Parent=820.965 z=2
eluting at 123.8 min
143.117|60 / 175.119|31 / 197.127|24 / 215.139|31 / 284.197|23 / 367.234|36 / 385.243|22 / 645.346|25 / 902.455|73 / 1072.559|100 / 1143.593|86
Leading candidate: GILTLAGIAADELVER (0.90)
PTMs: none | Theoretical neutral mass: 1639.9145 Da | Explained intensity: 100%
Annotated peaks: a2 at 143.117, y1 at 175.119, int(LT-H2O) at 197.127, int(LT) at 215.139, b3 at 284.197, b4-H2O at 367.234, b4 at 385.243, y5 at 645.346, y8 at 902.455, y10 at 1072.559, y11 at 1143.593

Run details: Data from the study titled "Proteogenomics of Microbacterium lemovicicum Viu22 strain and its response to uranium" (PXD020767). The biological material was derived from Microbacterium sp. LEw-1055. Sample conditions: strain: Viu22. Digest: trypsin. Source instrument: Q Exactive HF.